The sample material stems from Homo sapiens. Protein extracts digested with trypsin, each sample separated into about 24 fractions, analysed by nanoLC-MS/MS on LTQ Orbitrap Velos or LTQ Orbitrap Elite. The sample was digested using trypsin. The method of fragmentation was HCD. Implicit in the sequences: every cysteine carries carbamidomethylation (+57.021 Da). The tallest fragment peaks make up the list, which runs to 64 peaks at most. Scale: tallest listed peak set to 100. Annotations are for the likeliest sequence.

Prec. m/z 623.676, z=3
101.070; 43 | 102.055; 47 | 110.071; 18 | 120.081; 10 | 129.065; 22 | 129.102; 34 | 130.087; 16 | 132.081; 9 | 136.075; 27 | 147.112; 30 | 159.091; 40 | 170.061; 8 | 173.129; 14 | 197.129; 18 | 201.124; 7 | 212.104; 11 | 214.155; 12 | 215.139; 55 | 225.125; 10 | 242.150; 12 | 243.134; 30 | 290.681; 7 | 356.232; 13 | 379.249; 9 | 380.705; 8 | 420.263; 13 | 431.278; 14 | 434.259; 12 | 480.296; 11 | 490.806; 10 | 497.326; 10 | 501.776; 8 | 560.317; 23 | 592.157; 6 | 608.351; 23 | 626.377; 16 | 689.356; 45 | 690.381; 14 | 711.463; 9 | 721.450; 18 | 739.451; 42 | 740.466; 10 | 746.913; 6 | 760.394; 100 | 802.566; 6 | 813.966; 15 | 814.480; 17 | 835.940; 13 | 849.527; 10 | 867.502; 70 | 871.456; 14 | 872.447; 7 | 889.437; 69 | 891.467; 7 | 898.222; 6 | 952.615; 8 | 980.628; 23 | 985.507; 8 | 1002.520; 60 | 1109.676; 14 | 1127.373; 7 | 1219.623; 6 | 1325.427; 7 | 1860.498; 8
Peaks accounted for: {"101.070": "Q immonium", "102.055": "a(1)", "129.102": "y(1)-H2O", "130.087": "y(1)-NH3", "147.112": "y(1)", "214.155": "internal QL-CO", "215.139": "a(2)", "225.125": "b(2)-H2O", "242.150": "internal QL", "243.134": "b(2)", "380.705": "y(6)++", "431.278": "y(3)", "434.259": "b(7)++", "480.296": "b(4)-H2O", "490.806": "b(8)++", "560.317": "y(4)", "608.351": "b(5)-H2O", "689.356": "y(5)", "739.451": "b(6)", "760.394": "y(6)", "867.502": "b(7)", "889.437": "y(7)", "985.507": "y(8)-NH3", "1002.520": "y(8)"}
Match: ELVRQLQLEAEEQRK
How sure: 99%
Mods: none
Calculated mass: 1868.0116 Da
Bond coverage: 9 of 14
From protein: Leucine-rich repeat-containing protein 47 (LRRC47, Q8N1G4)
Residues the ladder does not order: E1-L2, V3-L6, Q13-R14